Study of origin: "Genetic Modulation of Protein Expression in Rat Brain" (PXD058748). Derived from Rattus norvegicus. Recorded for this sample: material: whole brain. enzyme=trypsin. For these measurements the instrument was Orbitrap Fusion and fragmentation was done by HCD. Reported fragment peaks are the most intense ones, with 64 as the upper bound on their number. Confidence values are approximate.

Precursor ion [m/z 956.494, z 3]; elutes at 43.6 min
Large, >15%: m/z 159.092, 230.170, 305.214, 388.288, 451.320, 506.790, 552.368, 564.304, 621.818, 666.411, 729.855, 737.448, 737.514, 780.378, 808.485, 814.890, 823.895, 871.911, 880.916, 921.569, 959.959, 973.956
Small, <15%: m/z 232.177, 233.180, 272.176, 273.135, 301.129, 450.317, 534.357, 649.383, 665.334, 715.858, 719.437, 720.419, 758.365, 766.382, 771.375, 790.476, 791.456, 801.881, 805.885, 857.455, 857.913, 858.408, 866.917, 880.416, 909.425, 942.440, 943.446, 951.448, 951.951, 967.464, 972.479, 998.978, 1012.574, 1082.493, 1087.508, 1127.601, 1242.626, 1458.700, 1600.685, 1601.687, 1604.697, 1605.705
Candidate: (tmtpro)-K(tmtpro)C(cam)DDDSETSNWIAANTK(tmtpro)
Certainty: 99%
Modifications: a TMTpro tag on the N-terminus, a TMTpro tag on K1, carbamidomethylation on C2 and a TMTpro tag on K17
Molecular formula: C103[13C]21H198N26[15N]6O42S
Explained intensity: 77%
Bonds covered: 15 of 16
Organism: Rattus norvegicus
Observed mass: 2866.460 Da
Order not shown by the fragments: C2-D3
Marked peaks: W immonium (159.092), internal NW-CO (273.135), internal NW (301.129), whole tag (305.214), y1 (451.320), b3^2 (506.790), y2-H2O (534.357), y2 (552.368), b4^2 (564.304), b5^2 (621.818), y3-NH3 (649.383), b6^2 (665.334), y3 (666.411), y4-H2O (719.437), y4-NH3 (720.419), b7^2 (729.855), y4 (737.448), b1 (737.514), b8-H2O^2 (771.375), b8^2 (780.378), y5-H2O (790.476), y5-NH3 (791.456), y5 (808.485), b9-H2O^2 (814.890), b9^2 (823.895), b10-H2O^2 (871.911), b10^2 (880.916), y6 (921.569), b11^2 (973.956), b3 (1012.574), b4 (1127.601), b5 (1242.626), b7 (1458.700)